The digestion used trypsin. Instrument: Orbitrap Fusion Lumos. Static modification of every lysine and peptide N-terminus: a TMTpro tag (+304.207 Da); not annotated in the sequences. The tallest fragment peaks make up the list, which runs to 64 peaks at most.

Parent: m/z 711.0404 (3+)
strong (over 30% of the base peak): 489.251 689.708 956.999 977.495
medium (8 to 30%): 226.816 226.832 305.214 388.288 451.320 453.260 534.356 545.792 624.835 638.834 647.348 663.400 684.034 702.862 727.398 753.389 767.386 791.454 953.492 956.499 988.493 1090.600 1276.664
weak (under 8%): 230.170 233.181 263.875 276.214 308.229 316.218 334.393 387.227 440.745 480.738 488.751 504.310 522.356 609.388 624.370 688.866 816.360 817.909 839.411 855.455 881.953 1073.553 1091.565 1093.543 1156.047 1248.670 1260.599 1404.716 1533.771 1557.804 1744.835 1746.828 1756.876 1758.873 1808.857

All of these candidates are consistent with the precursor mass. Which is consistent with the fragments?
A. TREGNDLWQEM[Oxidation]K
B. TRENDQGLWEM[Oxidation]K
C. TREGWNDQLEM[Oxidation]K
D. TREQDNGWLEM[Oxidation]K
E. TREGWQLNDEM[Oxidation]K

Best fit: A
b and y ions with a match: 12 for A, 6 for B, 6 for C, 6 for D and 6 for E.

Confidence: high, 99%
Matched peaks:
| m/z | ion |
|---|---|
| 451.320 | y1 |
| 727.398 | y3 |
| 855.455 | y4 |
| 977.495 | b6 |
| 489.251 | b6 2+ |
| 545.792 | b7 2+ |
| 1276.664 | b8 |
| 638.834 | b8 2+ |
| 1404.716 | b9 |
| 702.862 | b9 2+ |
| 1533.771 | b10 |
| 767.386 | b10 2+ |
| 534.356 | y2-CH4SO |
| 663.400 | y3-CH4SO |
| 791.454 | y4-CH4SO |
| 480.738 | b6-NH3 2+ |
| 1073.553 | b7-NH3 |
| 1248.670 | a8 |
| 689.708 | precursor-CH4SO 3+ |
| 305.214 | cleaved tag |